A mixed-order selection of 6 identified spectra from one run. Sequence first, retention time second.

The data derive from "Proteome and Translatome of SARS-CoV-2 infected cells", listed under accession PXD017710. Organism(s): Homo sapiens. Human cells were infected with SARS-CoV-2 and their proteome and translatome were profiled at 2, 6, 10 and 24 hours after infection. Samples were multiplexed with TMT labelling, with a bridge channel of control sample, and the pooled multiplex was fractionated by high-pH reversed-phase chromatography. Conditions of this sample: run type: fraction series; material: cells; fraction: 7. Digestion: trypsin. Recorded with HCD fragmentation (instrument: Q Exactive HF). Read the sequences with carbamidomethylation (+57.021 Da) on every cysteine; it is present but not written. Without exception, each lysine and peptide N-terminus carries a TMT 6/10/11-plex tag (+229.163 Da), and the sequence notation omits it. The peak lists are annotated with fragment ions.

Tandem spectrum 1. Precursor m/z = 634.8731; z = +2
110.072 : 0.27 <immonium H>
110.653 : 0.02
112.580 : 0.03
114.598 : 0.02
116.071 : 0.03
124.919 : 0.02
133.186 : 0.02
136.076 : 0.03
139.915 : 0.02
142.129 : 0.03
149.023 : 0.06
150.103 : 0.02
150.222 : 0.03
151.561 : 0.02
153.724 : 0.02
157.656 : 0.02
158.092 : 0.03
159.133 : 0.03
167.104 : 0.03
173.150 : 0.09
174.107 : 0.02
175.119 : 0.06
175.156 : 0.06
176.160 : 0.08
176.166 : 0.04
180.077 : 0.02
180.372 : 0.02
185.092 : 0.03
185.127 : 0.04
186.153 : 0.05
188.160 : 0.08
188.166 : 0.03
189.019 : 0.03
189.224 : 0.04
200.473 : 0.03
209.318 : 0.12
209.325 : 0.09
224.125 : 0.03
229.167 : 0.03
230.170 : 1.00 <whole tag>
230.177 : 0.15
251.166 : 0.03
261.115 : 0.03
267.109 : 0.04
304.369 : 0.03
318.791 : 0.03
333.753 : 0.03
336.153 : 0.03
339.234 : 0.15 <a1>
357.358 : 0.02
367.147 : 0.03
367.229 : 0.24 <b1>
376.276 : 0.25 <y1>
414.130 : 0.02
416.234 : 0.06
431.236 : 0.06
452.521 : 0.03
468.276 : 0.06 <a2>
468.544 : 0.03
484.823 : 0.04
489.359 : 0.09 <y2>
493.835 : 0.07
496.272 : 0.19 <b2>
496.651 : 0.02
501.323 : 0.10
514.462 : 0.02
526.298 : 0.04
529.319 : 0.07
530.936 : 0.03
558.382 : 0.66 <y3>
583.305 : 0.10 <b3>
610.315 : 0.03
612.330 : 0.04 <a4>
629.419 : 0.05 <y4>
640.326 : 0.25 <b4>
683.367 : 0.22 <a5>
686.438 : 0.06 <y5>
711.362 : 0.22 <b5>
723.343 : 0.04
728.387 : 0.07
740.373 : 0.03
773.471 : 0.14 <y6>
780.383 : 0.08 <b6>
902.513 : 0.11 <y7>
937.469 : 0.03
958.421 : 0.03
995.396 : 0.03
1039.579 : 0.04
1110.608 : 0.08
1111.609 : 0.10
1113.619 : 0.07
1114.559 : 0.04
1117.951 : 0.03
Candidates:
1. HESGAS[Dehydrated]IK, 90%
Recorded at 17.6 min

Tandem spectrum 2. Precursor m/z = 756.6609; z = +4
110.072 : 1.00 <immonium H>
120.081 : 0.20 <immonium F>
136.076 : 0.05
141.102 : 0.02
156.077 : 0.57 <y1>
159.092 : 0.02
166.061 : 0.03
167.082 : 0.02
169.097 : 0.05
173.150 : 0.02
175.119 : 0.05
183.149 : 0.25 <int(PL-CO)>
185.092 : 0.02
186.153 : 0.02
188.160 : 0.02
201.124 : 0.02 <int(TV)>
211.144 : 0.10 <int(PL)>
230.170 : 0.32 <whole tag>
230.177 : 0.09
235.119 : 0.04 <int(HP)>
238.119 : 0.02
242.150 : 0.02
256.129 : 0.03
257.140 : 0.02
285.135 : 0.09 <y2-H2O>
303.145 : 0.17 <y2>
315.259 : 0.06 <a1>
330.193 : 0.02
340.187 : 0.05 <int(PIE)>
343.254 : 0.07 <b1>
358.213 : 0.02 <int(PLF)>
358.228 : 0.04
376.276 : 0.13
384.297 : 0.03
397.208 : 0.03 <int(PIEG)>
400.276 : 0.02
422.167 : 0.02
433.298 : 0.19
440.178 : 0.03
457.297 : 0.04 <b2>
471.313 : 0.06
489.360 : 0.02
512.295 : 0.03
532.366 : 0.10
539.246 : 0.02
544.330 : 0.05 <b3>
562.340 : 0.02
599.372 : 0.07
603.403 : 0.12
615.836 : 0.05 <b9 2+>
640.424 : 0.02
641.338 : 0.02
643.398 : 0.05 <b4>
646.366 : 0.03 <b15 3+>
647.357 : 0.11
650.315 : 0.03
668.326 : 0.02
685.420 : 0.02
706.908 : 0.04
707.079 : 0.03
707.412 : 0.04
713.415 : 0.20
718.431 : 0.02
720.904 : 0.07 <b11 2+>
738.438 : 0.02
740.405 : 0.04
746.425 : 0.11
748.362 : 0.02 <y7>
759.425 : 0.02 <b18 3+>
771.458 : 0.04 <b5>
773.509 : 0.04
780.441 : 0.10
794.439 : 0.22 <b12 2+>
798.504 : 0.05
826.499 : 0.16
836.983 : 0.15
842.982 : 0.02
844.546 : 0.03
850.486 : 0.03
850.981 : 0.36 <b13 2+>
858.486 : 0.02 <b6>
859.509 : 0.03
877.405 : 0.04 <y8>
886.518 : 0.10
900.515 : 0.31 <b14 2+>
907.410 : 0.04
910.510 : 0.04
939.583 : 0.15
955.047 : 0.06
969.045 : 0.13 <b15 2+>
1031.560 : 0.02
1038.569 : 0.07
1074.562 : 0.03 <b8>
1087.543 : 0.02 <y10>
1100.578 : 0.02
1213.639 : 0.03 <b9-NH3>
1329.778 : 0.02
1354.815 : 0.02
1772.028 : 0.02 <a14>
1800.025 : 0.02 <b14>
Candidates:
1. LNSVQSSERPLFLVHPIEGSTTVFH, 99%
Recorded at 102.2 min

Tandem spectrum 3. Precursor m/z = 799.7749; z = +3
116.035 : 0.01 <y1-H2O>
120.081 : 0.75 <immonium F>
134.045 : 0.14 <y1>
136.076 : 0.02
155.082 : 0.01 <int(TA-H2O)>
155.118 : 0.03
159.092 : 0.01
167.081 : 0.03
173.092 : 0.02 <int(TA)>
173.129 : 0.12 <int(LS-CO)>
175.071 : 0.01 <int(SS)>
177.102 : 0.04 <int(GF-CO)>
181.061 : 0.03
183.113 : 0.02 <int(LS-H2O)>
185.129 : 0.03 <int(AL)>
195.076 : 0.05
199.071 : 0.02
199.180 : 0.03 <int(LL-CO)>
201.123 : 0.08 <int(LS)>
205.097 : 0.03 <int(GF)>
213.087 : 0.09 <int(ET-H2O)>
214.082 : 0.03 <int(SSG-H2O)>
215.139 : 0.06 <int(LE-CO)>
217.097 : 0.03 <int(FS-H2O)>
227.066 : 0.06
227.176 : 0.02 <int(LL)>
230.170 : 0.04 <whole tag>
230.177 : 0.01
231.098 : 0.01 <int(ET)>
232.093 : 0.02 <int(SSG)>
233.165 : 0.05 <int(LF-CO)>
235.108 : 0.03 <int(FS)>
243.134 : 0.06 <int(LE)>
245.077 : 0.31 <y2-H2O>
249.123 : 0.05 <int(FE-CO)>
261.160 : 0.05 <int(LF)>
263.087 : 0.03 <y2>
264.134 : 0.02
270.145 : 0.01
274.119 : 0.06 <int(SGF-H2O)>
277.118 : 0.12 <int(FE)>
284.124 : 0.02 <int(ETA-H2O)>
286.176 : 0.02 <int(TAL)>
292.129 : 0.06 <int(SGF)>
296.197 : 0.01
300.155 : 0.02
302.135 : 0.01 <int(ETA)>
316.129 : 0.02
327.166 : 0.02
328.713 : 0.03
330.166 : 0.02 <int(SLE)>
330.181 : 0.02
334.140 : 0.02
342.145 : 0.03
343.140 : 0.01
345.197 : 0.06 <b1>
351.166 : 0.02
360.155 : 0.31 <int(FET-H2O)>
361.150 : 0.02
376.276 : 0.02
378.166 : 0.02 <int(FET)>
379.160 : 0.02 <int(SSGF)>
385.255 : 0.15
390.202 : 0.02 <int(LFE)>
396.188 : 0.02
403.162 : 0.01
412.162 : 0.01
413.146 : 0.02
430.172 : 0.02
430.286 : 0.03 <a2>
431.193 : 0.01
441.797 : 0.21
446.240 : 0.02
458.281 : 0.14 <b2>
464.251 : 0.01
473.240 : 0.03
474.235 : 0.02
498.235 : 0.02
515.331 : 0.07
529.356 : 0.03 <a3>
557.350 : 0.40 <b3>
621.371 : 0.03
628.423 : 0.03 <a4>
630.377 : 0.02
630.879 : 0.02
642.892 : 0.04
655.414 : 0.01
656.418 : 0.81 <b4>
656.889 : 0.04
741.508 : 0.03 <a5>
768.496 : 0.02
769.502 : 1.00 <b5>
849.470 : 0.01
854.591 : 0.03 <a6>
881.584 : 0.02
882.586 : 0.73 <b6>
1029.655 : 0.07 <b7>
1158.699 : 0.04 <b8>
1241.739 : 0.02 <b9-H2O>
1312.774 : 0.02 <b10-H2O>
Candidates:
1. DLVVLLFETALLSSGFSLED, 99%
Recorded at 130.5 min

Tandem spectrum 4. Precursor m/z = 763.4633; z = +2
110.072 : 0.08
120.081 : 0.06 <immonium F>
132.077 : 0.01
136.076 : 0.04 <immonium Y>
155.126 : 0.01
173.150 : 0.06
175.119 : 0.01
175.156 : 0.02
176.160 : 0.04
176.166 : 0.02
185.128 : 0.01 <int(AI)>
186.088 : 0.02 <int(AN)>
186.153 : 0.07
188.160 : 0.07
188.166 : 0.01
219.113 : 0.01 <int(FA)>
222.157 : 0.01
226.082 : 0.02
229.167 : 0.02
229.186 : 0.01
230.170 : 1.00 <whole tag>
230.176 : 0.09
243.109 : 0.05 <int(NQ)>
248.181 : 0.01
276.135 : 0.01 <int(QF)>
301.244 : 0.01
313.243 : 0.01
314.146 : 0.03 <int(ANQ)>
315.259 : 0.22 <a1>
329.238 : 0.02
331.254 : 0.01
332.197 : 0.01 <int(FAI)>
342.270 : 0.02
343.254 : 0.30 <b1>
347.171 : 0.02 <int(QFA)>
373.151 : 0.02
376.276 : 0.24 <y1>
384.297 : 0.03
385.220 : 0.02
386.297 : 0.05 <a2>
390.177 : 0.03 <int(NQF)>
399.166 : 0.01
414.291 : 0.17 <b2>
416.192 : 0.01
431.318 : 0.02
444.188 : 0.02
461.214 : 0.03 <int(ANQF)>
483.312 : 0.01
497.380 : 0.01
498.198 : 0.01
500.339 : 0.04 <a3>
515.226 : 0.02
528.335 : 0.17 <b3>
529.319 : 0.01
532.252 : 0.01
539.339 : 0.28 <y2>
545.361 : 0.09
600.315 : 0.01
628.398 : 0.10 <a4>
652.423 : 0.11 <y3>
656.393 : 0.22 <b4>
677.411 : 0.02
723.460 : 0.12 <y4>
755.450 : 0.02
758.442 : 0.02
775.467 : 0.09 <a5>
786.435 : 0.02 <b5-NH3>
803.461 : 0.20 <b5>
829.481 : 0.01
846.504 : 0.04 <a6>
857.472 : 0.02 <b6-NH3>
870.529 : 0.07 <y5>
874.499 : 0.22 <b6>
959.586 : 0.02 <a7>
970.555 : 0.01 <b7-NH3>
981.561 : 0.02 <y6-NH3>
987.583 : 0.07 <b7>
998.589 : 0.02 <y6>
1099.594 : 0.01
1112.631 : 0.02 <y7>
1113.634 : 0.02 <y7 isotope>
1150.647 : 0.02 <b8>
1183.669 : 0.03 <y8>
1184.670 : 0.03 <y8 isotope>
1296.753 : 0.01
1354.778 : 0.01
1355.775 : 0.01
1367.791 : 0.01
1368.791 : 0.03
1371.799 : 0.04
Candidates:
1. LANQFAIYK, 99%
Recorded at 87.4 min

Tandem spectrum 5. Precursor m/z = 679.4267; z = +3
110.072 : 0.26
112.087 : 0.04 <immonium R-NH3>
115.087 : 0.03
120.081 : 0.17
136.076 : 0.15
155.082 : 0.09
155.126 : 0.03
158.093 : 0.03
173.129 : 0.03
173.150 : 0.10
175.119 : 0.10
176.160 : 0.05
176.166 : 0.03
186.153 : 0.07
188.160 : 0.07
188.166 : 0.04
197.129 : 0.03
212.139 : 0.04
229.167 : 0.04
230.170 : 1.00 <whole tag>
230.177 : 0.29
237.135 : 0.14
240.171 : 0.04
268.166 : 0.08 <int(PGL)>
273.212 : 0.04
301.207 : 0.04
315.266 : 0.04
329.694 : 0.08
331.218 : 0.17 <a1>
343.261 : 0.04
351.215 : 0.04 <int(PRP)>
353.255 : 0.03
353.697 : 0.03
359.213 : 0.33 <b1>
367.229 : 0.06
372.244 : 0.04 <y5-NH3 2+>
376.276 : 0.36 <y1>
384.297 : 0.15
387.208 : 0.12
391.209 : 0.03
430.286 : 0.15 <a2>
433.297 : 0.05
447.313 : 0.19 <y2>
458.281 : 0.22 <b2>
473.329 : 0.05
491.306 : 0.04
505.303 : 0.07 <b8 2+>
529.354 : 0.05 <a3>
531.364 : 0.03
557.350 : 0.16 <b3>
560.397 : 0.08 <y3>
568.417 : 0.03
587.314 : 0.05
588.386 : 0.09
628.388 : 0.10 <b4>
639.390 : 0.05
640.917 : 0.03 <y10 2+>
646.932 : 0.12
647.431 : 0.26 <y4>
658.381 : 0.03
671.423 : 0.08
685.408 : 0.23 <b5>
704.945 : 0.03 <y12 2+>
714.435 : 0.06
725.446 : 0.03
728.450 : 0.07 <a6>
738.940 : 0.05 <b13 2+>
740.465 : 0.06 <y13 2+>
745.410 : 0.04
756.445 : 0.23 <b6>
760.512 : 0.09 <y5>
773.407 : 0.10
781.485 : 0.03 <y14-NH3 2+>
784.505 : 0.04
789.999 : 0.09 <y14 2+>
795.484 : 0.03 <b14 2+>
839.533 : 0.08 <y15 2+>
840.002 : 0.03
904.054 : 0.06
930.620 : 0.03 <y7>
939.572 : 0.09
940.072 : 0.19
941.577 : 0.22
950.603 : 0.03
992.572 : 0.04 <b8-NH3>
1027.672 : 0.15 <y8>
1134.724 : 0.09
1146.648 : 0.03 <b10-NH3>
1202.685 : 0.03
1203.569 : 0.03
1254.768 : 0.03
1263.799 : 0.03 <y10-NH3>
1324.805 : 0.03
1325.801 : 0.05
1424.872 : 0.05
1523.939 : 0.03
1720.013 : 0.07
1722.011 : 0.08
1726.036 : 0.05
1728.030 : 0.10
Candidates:
1. EVVAGAPRPGLLSLAK, 99%
Recorded at 86.8 min

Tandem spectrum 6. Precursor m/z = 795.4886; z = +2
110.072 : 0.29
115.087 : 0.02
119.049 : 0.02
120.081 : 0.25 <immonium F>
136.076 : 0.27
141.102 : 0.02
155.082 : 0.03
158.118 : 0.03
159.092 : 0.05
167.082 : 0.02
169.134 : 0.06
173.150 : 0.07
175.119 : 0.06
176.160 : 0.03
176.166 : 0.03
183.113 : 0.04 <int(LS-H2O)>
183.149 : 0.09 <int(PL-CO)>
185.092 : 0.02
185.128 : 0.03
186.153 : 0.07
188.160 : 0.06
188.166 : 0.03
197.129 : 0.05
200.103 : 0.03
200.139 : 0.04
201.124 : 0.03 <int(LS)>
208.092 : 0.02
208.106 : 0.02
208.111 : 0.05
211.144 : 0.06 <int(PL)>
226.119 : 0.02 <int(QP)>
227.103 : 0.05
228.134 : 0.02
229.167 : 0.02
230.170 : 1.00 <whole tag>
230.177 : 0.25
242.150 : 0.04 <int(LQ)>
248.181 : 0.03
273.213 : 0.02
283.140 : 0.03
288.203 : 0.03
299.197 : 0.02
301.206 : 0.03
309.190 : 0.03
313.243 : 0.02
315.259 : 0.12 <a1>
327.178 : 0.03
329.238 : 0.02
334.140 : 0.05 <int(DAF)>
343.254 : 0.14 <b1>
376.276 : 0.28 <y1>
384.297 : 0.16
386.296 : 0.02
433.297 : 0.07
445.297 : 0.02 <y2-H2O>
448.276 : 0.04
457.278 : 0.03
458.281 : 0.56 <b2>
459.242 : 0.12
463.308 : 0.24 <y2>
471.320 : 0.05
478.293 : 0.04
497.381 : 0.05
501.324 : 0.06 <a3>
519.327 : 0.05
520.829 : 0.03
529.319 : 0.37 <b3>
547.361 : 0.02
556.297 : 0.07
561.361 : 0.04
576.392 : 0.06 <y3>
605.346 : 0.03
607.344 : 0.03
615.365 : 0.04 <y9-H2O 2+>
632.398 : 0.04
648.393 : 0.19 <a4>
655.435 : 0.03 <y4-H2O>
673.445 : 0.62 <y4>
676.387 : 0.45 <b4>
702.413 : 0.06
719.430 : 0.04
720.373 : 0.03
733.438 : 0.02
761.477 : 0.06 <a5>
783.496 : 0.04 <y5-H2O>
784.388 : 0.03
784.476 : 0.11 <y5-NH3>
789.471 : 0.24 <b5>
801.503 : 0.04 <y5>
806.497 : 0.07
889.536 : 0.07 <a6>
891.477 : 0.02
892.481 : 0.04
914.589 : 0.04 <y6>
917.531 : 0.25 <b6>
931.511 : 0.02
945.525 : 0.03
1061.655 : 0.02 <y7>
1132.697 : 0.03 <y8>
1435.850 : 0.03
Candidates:
1. LDAFLQPLSK, 99%
Recorded at 123.5 min